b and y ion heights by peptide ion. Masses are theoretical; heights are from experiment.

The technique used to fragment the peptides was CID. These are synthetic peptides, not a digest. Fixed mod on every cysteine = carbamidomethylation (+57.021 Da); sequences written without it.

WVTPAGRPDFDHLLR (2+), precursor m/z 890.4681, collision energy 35
```
538.346 (int. 76) [y4]
648.844 (int. 2) [y11++]
653.373 (int. 2) [y5]
690.328 (int. 2) [b12++]
697.370 (int. 7) [y12++]
746.870 (int. 5) [b13++]
747.894 (int. 3) [y13++]
768.415 (int. 7) [b7]
797.428 (int. 2) [y14++]
800.441 (int. 31) [y6]
803.412 (int. 3) [b14++]
980.495 (int. 38) [b9]
1012.521 (int. 9) [y8]
1127.563 (int. 2) [b10]
1225.644 (int. 3) [y10]
1242.590 (int. 100) [b11]
1296.681 (int. 5) [y11]
1605.817 (int. 7) [b14]
```

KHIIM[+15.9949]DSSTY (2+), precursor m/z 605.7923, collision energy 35
```
182.081 (int. 7) [y1]
266.161 (int. 7) [b2]
283.129 (int. 21) [y2]
320.186 (int. 15) [b5++]
370.161 (int. 2) [y3]
379.245 (int. 25) [b3]
421.215 (int. 15) [b7++]
457.193 (int. 7) [y4]
464.731 (int. 7) [b8++]
492.329 (int. 45) [b4]
515.255 (int. 100) [b9++]
541.745 (int. 24) [y9++]
572.220 (int. 8) [y5]
639.365 (int. 16) [b5]
719.255 (int. 20) [y6]
754.392 (int. 24) [b6]
832.339 (int. 30) [y7]
841.424 (int. 23) [b7]
928.456 (int. 36) [b8]
945.423 (int. 6) [y8]
1029.503 (int. 30) [b9]
1082.482 (int. 3) [y9]
```

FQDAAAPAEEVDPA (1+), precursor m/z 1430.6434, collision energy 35
```
604.273 (int. 6) [b6]
701.325 (int. 1) [b7]
772.362 (int. 5) [b8]
827.378 (int. 67) [y8]
898.415 (int. 16) [y9]
901.405 (int. 19) [b9]
969.452 (int. 4) [y10]
1030.448 (int. 20) [b10]
1040.490 (int. 2) [y11]
1129.516 (int. 55) [b11]
1244.543 (int. 100) [b12]
1341.596 (int. 4) [b13]
```

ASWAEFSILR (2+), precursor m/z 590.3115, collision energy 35
```
175.119 (int. 5) [y1]
288.203 (int. 20) [y2]
345.156 (int. 10) [b3]
401.287 (int. 24) [y3]
416.193 (int. 23) [b4]
488.319 (int. 37) [y4]
511.277 (int. 100) [y8++]
545.235 (int. 24) [b5]
554.793 (int. 5) [y9++]
635.388 (int. 55) [y5]
692.304 (int. 17) [b6]
764.430 (int. 64) [y6]
779.336 (int. 11) [b7]
835.467 (int. 42) [y7]
892.420 (int. 8) [b8]
1005.504 (int. 10) [b9]
1021.547 (int. 9) [y8]
```

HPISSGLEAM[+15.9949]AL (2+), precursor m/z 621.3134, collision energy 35
```
203.139 (int. 4) [y2]
235.119 (int. 2) [b2]
290.148 (int. 1) [b6++]
348.203 (int. 3) [b3]
350.174 (int. 4) [y3]
421.212 (int. 6) [y4]
435.235 (int. 2) [b4]
446.730 (int. 5) [b9++]
520.247 (int. 43) [b10++]
522.267 (int. 2) [b5]
550.254 (int. 4) [y5]
555.766 (int. 100) [b11++]
692.373 (int. 8) [b7]
807.392 (int. 1) [y8]
821.415 (int. 10) [b8]
892.452 (int. 10) [b9]
894.424 (int. 3) [y9]
1039.488 (int. 14) [b10]
1110.525 (int. 2) [b11]
```

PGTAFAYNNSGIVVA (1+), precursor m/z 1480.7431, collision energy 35
```
474.235 (int. 2) [b5]
545.329 (int. 3) [y6]
708.335 (int. 9) [b7]
773.415 (int. 2) [y8]
822.378 (int. 12) [b8]
936.479 (int. 13) [y9]
1007.516 (int. 3) [y10]
1023.453 (int. 8) [b10]
1080.474 (int. 4) [b11]
1154.584 (int. 2) [y11]
1193.559 (int. 41) [b12]
1292.627 (int. 67) [b13]
1391.695 (int. 100) [b14]
```